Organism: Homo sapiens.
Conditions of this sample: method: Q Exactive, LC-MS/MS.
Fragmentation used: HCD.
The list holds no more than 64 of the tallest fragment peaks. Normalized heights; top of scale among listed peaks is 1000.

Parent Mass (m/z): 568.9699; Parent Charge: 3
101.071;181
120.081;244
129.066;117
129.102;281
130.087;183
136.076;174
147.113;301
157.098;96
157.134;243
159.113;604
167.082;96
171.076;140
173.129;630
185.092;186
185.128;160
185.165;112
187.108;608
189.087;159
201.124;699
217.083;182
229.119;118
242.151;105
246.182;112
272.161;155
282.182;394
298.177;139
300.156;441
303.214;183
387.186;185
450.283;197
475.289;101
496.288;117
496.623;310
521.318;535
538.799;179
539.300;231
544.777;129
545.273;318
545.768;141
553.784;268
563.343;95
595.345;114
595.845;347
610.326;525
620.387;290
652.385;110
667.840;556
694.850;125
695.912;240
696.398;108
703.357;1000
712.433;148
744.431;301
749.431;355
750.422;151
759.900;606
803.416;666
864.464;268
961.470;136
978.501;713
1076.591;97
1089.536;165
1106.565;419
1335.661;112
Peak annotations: 147.113 is y1; 303.214 is y2; 450.283 is y3; 521.318 is y4; 620.387 is y5; 749.431 is y6; 864.464 is y7; 978.501 is y8; 1106.565 is y9; 553.784 is y9++; 610.326 is y10++; 667.840 is y11++; 703.357 is y12++; 759.900 is y13++; 803.416 is y14++; 187.108 is b2; 129.102 is y1-H2O; 130.087 is y1-NH3; 961.470 is y8-NH3; 1089.536 is y9-NH3; 544.777 is y9-H2O++; 545.273 is y9-NH3++; 694.850 is y12-NH3++; 282.182 is b3-H2O; 159.113 is a2; 157.134 is internal LA-CO; 173.129 is internal SL-CO; 185.128 is internal LA; 201.124 is internal SL; 229.119 is internal DL; 242.151 is internal LQ; 272.161 is internal SLA; 300.156 is internal LAD; 387.186 is internal SLAD; 101.071 is Imm-Q; 120.081 is Imm-F
Peptide matches:
1. VSLADLQNDEVAFRK - 0.99
Mass error: +2.1 ppm | Backbone bonds with an ion: 14 of 14 | From protein: Small ribosomal subunit protein eS1 (RPS3A, P61247) | Position in protein: 69-83 | Precursor neutral mass: 1703.888 Da | Order not shown by the fragments: none